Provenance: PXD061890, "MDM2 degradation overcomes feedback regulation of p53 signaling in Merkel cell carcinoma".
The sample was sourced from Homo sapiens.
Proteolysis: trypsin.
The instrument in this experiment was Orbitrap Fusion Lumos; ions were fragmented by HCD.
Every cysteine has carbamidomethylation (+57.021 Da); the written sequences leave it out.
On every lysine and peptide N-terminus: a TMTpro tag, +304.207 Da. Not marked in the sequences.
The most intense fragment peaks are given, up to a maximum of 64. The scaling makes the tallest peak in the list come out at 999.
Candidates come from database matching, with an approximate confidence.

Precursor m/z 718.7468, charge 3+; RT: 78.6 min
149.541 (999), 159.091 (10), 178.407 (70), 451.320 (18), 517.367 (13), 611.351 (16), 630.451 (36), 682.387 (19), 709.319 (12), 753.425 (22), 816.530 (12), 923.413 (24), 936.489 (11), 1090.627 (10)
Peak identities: 159.091 [immonium W], 451.320 [y1], 517.367 [b2], 611.351 [y2], 630.451 [b3], 682.387 [y3], 753.425 [y4], 816.530 [b4]
Leading candidate: LVIWGTDVNVAACK
Certainty: highly likely, 90%
Alternative assignments: nothing close
Mods: only the fixed ones
Backbone bonds with an ion: 7 of 13
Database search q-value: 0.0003
Protein match: DNA replication licensing factor MCM4 (MCM4, P33991)
Position in protein: 150-163
Species: Homo sapiens
Observed mass: 2153.219 Da